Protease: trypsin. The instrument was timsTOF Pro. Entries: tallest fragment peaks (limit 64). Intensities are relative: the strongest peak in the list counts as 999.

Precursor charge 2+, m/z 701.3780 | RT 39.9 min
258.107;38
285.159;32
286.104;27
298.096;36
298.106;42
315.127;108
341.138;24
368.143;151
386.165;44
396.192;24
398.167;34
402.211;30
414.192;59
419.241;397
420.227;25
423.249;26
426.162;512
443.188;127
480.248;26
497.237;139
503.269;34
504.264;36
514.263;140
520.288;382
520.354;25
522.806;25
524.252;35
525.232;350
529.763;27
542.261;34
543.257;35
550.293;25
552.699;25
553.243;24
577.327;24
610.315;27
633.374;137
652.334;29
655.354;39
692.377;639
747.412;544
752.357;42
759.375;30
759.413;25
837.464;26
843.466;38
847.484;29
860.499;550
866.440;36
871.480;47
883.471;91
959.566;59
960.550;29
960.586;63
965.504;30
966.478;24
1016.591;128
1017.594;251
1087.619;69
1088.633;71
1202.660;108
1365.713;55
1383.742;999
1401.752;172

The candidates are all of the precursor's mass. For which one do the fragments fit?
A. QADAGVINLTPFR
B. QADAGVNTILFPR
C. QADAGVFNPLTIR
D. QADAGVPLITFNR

A fits best. The matched b and y ions number 14 for A, 10 for B, 9 for C and 9 for D.

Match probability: 99%
Peak identities: 692.38 [prec-H2O++] | 860.50 [y7] | 747.41 [y6] | 426.16 [b5-NH3] | 419.24 [y3] | 520.29 [y4] | 525.23 [b6-NH3] | 1401.75 [prec] | 514.26 [a6] | 633.37 [y5] | 1016.59 [y9] | 443.19 [b5] | 315.13 [b3] | 1202.66 [y11] | 1087.62 [y10] | 959.57 [y8] | 386.17 [b4] | 298.11 [b3-NH3] | 752.36 [b8-NH3] | 655.35 [b7] | 258.11 [int ADA] | 843.47 [y7-NH3] | 524.25 [b6-H2O] | 542.26 [b6] | 503.27 [y4-NH3] | 402.21 [y3-NH3] | 965.50 [b10-H2O] | 966.48 [b10-NH3]